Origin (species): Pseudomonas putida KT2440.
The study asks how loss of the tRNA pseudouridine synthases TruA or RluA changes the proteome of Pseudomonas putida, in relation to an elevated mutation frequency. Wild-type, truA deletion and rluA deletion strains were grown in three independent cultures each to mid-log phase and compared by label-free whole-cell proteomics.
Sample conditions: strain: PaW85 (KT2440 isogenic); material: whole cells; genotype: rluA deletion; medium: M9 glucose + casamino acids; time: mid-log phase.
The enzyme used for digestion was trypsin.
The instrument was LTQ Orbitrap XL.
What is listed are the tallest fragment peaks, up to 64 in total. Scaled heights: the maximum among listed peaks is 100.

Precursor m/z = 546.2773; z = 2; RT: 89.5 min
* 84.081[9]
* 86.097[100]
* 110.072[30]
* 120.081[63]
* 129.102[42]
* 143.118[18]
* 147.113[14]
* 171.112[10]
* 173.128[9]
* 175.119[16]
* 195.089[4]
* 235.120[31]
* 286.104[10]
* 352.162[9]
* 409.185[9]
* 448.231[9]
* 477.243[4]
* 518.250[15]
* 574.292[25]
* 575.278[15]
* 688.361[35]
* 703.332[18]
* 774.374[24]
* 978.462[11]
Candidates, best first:
- IGFAEGEVNR	very strong, 99%
Mods: none | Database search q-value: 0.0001 | Protein: Zinc metalloprotease (ypfJ, Q88E11) | Neutral mass: 1090.540 Da
Peak labels:
* 175.119 = y1
* 574.292 = y5
* 703.332 = y6
* 774.374 = y7
* 978.462 = y9
* 171.112 = b2
* 575.278 = b6
* 143.118 = a2
* 86.097 = immonium L/I
* 120.081 = immonium F